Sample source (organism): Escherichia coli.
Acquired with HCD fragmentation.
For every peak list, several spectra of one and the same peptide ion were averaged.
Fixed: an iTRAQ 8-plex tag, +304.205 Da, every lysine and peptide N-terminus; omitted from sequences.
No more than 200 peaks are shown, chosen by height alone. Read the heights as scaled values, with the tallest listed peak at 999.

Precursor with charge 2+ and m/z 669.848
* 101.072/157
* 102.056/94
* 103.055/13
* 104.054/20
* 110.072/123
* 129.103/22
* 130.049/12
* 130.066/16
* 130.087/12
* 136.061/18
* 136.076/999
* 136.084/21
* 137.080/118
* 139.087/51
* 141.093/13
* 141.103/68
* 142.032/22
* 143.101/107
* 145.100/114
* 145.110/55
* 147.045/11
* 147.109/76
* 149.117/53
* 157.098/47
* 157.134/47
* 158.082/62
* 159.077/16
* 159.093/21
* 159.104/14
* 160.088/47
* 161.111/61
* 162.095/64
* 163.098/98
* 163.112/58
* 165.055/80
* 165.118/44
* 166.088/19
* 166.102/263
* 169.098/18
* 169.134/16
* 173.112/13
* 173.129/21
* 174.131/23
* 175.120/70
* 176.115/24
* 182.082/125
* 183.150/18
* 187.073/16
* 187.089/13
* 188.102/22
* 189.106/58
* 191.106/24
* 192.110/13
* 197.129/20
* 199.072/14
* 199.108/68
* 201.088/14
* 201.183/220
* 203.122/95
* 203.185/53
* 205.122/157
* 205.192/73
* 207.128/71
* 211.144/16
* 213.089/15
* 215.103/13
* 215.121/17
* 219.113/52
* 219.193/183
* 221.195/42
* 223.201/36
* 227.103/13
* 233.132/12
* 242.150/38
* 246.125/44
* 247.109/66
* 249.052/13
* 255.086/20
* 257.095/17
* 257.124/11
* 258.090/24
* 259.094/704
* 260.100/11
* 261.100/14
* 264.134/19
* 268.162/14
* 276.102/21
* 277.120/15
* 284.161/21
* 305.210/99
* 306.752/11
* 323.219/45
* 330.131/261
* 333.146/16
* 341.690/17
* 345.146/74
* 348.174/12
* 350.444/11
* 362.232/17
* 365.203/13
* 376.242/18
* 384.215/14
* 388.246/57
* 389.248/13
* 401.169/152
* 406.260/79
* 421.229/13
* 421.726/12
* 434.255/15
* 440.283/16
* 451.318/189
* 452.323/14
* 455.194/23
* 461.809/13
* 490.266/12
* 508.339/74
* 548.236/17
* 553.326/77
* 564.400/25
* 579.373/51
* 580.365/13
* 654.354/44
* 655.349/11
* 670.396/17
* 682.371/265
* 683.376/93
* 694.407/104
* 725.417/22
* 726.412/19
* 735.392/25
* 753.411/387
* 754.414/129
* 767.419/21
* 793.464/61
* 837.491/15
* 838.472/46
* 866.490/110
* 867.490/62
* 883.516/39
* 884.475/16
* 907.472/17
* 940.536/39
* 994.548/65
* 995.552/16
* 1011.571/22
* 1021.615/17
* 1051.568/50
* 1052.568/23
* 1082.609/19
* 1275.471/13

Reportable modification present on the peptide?
No, nothing to report.

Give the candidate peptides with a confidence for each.
1) TFEAIQYY (prob. 99%)

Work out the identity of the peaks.
101.07 (imm. Q) | 102.06 (imm. E) | 136.08 (imm. Y) | 137.08 (imm. Y iso1) | 182.08 (y1) | 305.21 (cleaved tag) | 345.15 (y2) | 406.26 (b1) | 455.19 (y3-H2O) | 553.33 (b2) | 682.37 (b3) | 683.38 (b3 iso1) | 725.42 (a4) | 726.41 (a4 iso1) | 735.39 (b4-H2O) | 753.41 (b4) | 754.41 (b4 iso1) | 866.49 (b5) | 867.49 (b5 iso1) | 994.55 (b6) | 995.55 (b6 iso1)

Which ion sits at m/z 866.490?
The peak at m/z 866.490 is the ion b5, which here means the first 5 residues (TFEAI), charge 1+.

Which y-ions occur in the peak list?
y1 and y2.